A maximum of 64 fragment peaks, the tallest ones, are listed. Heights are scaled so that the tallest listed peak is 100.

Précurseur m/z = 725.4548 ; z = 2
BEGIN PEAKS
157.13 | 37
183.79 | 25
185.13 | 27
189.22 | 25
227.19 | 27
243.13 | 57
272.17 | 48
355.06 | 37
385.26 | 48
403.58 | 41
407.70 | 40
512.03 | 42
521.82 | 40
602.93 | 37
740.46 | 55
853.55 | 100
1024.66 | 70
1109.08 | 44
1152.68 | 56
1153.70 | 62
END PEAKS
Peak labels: 272.17 -> y2, 385.26 -> y3, 740.46 -> y6, 853.55 -> y7, 1152.68 -> y10, 185.13 -> b2, 157.13 -> a2, 243.13 -> int(LE)
Best candidate: ALLEGLLELLLPR (99%)
Mods: none; Molecular formula: C68H120N16O18; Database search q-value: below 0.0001; Species: Homo sapiens; Stretches of unproven order: A1-L2, E4-L6, E8-L10, P12-R13

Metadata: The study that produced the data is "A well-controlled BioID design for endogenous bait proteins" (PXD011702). The analysed material came from Homo sapiens. Experimental condition: strain: HCT116; material: cells; treatment: doxorubicin and biotin; dose: doxorubicin 1 µM; biotin 50 µM; time: 24 h; medium: McCoy's 5A with dialyzed FBS; extract: streptavidin enrichment of biotinylated proteins. Cleavage enzyme: trypsin. The mass spectrometer used for acquisition was Q Exactive. Multiply charged fragments may be listed at their singly charged m/z, since the data were charge-deconvoluted.